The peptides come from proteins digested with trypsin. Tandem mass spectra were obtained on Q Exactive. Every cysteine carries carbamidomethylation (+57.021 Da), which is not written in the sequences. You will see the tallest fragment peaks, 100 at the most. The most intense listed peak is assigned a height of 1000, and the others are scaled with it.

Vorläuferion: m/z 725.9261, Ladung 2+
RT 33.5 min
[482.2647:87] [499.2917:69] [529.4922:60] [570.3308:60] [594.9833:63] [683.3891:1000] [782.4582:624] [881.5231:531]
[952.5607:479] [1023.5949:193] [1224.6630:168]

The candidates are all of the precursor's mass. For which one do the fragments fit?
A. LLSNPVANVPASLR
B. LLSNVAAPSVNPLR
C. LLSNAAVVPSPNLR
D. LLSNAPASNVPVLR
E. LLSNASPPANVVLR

Chosen: C (LLSNAAVVPSPNLR). Matched b and y ion counts: 2 for A, 5 for B, 8 for C, 4 for D and 4 for E.

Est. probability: 99%
Marked peaks:
683.3891 y6
782.4582 y7 +V
881.5231 y8 +V
1023.5949 y10 +AA
1224.6630 y12 +SN
499.2917 b5
570.3308 b6 +A
952.5607 b10
482.2647 b5-NH3